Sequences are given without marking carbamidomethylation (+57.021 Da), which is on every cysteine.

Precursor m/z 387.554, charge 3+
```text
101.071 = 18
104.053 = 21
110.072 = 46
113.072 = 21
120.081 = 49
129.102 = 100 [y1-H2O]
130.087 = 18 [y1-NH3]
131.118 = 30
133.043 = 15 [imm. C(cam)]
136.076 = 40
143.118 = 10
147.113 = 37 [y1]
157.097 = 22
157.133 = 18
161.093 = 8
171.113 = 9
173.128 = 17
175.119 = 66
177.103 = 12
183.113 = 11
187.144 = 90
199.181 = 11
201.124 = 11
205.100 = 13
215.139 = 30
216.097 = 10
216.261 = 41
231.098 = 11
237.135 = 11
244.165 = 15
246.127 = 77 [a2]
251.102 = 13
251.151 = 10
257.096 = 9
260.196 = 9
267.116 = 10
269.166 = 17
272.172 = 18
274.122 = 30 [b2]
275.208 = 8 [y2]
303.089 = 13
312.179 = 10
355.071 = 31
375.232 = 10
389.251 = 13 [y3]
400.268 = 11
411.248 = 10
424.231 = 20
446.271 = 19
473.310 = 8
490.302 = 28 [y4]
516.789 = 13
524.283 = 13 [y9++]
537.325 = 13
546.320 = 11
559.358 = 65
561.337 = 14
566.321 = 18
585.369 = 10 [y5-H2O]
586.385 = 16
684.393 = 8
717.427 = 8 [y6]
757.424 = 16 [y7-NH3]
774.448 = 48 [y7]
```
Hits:
1. LCIGNITNKK, 0.99
Elemental formula: C49H89N15O15S
Theoretical neutral mass: 1159.6383 Da
From protein: Adaptin ear-binding coat-associated protein 1 (NECAP1, Q8NC96)

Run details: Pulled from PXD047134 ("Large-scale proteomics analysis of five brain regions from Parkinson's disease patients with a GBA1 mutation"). The biological material was derived from Homo sapiens. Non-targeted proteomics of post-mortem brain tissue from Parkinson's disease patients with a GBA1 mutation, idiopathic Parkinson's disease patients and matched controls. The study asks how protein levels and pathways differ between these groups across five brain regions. Conditions of this sample: material: brain tissue; clinical group: idiopathic Parkinson's disease. Digestion: trypsin. Measured on Q Exactive HF (HCD).